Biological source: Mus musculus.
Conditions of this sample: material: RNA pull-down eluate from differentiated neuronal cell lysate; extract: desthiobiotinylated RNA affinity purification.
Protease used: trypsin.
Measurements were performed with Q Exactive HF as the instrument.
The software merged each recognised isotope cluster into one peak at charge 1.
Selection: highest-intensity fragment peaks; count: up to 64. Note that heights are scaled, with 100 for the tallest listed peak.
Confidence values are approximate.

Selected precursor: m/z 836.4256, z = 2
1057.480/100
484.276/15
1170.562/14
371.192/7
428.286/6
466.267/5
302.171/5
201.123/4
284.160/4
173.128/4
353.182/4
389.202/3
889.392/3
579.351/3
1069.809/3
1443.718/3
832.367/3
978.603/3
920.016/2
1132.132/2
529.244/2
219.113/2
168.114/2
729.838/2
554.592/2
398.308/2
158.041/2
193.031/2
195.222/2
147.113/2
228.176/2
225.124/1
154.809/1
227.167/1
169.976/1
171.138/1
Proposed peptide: TVTSILPAGPEDEQSK
Confidence: high
Modifications: none
Formula: C71H118N18O28
Calculated monoisotopic mass: 1670.8363 Da
Mass error: +0.2 ppm
Matched intensity: 75%
Backbone bonds with an ion: 8 of 15
Organism: Mus musculus
Residues whose order the peaks leave open: T1-V2, P7-A8, P10-S15
Assignments:
1057.480/100 y10
484.276/15 b5-H2O
1170.562/14 y11
371.192/7 b4-H2O
428.286/6 unknown
466.267/5 unknown
302.171/5 b3
201.123/4 b2
284.160/4 b3-H2O
173.128/4 a2
353.182/4 unknown
389.202/3 b4
889.392/3 y8
579.351/3 unknown
1069.809/3 unknown
1443.718/3 unknown
832.367/3 y7
978.603/3 unknown
920.016/2 unknown
1132.132/2 unknown
529.244/2 y10++
219.113/2 unknown
168.114/2 unknown
729.838/2 unknown
554.592/2 unknown
398.308/2 unknown
158.041/2 unknown
193.031/2 unknown
195.222/2 unknown
147.113/2 y1
228.176/2 unknown
225.124/1 unknown
154.809/1 unknown
227.167/1 unknown
169.976/1 unknown
171.138/1 unknown